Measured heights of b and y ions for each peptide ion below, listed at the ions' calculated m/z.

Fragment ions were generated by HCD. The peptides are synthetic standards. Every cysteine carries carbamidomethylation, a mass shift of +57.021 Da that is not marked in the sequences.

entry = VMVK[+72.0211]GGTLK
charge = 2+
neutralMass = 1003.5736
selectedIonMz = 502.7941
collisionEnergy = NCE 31
Peak m/z|rel_int|annotation
147.113|33|y1
231.116|58|b2
260.197|5|y2
330.185|12|b3
338.205|4|y6++
361.245|2|y3
387.740|19|y7++
418.266|6|y4
453.260|14|y8++
475.287|46|y5
530.301|3|b4
675.404|60|y6
774.472|100|y7
905.512|35|y8

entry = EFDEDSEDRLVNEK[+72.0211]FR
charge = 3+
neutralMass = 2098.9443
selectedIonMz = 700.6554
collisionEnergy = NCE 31
Peak m/z|rel_int|annotation
175.119|37|y1
277.118|9|b2
322.187|7|y2
326.177|2|y4++
383.198|6|y5++
392.145|3|b3
489.274|2|y7++
521.188|3|b4
522.303|19|y3
567.325|37|y8++
624.838|28|y9++
651.346|17|y4
689.360|21|y10++
732.876|62|y11++
765.389|37|y5
790.389|100|y12++
854.910|42|y13++
864.457|13|y6
889.889|4|b14++
912.424|70|y14++
977.541|1|y7
985.958|6|y15++
1123.417|1|b9
1578.655|1|b13

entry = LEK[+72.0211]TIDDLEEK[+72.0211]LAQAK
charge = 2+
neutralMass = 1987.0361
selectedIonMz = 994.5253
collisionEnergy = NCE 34
Peak m/z|rel_int|annotation
147.113|60|y1
218.150|50|y2
243.134|40|b2
346.208|32|y3
417.246|100|y4
443.250|98|b3
530.330|56|y5
544.298|29|b4
730.446|34|y6
859.488|22|y7
988.531|43|y8
1101.615|36|y9
1216.642|20|y10
1331.669|71|y11
1444.753|27|y12
1545.801|26|y13

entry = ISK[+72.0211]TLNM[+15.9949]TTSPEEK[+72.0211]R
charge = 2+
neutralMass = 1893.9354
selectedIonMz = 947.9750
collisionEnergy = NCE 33
Peak m/z|rel_int|annotation
175.119|30|y1
375.235|36|y2
502.287|21|b4
504.278|24|y3
730.373|100|y5
817.405|70|y6
918.453|58|y7
1019.500|75|y8
1166.536|25|y9
1280.579|50|y10
1393.663|23|y11
1494.710|21|y12